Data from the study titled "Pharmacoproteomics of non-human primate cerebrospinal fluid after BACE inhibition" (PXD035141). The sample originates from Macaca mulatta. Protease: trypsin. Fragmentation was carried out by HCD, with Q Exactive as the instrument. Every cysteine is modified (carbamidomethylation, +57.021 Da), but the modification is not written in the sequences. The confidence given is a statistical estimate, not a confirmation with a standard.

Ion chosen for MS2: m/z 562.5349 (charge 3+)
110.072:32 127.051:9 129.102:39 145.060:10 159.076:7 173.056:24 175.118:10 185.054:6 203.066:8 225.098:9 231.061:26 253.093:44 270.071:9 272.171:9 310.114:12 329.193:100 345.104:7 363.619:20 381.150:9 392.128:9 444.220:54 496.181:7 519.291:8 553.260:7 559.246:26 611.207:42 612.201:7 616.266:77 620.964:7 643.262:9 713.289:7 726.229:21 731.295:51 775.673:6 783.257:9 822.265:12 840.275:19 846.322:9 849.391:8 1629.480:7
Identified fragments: 329.193 is y3; 616.266 is y6; 444.220 is y4; 731.295 is y7; 253.093 is b2; 611.207 is b6; 110.072 is imm(H); 231.061 is internal DD; 559.246 is y5; 173.056 is internal DG; 726.229 is b7; 363.619 is b7^2+; 840.275 is b9; 822.265 is b9-18; 310.114 is b3; 145.060 is internal DG-28; 175.118 is y1; 225.098 is a2; 381.150 is b4; 846.322 is y8; 392.128 is b8^2+; 783.257 is b8; 127.051 is b2^2+; 272.171 is y2; 203.066 is internal DD-28; 713.289 is y7-18; 345.104 is internal DDGG; 496.181 is b5
Assignment: N[Deamidated]HGADDDGGDDGDDGPR
Match confidence: near certain, 98%
Also possible: none close
Modified residues: deamidation on N1
Mass error: -0.3 ppm
Matched intensity: 85%
Cleavages seen: 15 of 16
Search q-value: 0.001
Observed mass: 1684.583 Da